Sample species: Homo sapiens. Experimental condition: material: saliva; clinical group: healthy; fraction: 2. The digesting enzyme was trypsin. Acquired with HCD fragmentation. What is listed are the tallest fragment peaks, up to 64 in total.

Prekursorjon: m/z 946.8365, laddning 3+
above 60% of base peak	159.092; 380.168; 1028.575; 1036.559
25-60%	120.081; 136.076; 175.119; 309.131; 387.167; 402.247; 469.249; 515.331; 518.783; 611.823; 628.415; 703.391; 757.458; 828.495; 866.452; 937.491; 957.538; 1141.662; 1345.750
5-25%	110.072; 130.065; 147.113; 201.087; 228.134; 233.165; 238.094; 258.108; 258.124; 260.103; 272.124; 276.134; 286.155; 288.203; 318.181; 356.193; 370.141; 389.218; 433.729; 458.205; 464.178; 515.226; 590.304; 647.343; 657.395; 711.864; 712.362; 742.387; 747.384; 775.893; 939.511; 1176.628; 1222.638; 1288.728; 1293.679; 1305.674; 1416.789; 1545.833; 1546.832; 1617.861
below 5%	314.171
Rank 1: [Carbamyl]-GHAAPILYAVWAEAGFLAEAELLNLR
Confidence: 99%
Runners-up: -
Modified residues: carbamylation on the N-terminus | Elemental formula: C132H200N34O36 | Backbone bonds with an ion: 23 of 25 | From protein: Transketolase (TKT, P29401) | Residues: 76-101 | Protein's organism: Homo sapiens | Order taken from the database: G1-H2, P5-I6
Labelled peaks: 175.12 y1, 288.20 y2, 402.25 y3, 515.33 y4, 628.42 y5, 757.46 y6, 828.50 y7, 957.54 y8, 1028.58 y9, 1141.66 y10, 1288.73 y11, 1345.75 y12, 1416.79 y13, 1545.83 y14, 238.09 b2, 309.13 b3, 380.17 b4, 590.30 b6, 703.39 b7, 866.45 b8, 433.73 b8^2+, 937.49 b9, 469.25 b9^2+, 1036.56 b10, 518.78 b10^2+, 1222.64 b11, 611.82 b11^2+, 1293.68 b12, 647.34 b12^2+, 711.86 b13^2+, 747.38 b14^2+, 775.89 b15^2+, 201.09 internal-AE, 228.13 internal-LN, 258.11 internal-EAG, 258.12 internal-WA, 272.12 internal-AEA, 276.13 internal-AGF, 286.16 internal-VW, 314.17 internal-LAE, 318.18 internal-GFL, 387.17 internal-WAE, 389.22 internal-AGFL, 458.21 internal-WAEA, 657.40 internal-PILYAV, 110.07 immonium H, 120.08 immonium F, 136.08 immonium Y, 159.09 immonium W, 712.36 b13^2+ isotope, 1546.83 y14 isotope